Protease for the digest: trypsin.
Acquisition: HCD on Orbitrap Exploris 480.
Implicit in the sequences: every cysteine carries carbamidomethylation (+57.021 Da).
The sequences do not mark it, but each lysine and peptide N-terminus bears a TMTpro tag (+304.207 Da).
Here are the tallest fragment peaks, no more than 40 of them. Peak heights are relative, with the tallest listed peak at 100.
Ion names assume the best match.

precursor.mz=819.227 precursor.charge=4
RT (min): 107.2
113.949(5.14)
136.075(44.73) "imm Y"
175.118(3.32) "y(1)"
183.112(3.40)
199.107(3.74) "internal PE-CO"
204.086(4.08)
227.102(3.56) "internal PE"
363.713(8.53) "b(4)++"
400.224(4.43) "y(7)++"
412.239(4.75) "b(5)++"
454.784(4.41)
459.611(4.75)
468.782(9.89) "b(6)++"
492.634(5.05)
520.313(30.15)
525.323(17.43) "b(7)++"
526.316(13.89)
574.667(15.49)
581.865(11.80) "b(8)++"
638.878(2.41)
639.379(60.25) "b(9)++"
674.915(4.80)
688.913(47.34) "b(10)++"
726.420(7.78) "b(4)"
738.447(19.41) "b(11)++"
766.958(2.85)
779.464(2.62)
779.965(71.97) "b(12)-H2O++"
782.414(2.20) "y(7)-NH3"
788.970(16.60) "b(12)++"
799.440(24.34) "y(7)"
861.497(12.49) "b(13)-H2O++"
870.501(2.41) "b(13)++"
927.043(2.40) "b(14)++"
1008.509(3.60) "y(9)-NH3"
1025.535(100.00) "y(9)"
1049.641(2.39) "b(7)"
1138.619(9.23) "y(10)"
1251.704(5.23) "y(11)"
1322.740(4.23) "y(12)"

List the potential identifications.
VHANPLLIDVVTYLVALIPEPSAQQLR (prob. 99%)